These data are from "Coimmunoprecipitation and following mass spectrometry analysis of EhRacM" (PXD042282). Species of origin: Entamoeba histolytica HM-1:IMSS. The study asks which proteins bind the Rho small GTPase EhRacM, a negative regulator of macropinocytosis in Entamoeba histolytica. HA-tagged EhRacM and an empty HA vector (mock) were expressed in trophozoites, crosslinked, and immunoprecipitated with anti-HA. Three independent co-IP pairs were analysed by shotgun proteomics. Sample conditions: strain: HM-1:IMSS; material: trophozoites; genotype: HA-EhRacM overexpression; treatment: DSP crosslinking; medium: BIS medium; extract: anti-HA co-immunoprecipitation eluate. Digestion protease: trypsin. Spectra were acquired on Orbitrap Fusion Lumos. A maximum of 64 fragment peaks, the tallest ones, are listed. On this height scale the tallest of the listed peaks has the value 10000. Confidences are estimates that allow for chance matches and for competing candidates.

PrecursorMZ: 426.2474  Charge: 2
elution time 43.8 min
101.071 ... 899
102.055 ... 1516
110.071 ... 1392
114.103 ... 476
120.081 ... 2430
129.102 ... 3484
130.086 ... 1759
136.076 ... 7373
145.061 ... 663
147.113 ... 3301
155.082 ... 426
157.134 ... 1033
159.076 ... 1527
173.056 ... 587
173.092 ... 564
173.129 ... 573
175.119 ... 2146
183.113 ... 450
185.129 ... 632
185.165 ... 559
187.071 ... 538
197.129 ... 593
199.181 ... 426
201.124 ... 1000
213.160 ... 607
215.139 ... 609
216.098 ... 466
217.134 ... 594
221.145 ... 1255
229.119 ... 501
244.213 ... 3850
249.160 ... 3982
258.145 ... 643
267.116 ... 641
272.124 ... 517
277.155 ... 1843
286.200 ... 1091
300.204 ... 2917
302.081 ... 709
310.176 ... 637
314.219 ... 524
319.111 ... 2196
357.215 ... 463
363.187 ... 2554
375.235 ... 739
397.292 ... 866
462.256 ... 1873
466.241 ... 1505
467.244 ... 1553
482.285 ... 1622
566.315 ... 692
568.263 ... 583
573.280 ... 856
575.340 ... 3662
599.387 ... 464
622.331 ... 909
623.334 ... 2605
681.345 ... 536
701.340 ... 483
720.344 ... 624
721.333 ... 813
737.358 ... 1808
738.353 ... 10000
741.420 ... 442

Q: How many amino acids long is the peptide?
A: 7 residues.

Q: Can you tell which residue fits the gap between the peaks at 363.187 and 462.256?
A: They sit 99.069 apart, and that matches valine (V) (residue mass 99.068).

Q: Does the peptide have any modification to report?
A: No modifications to list.

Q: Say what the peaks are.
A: 147.113 (y1) | 363.187 (y3) | 462.256 (y4) | 575.340 (y5) | 277.155 (b2) | 129.102 (y1-H2O) | 130.086 (y1-NH3) | 258.145 (y2-H2O) | 249.160 (a2) | 102.055 (immonium E) | 136.076 (immonium Y)

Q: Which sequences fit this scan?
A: IYLVSEK - very likely

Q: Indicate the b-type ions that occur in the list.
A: b2.

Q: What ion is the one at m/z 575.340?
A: Peak at m/z 575.340, assigned y5: the last 5 residues (LVSEK), charge 1+.

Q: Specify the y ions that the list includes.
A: y1, y3, y4 and y5.

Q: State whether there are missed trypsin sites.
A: It has none.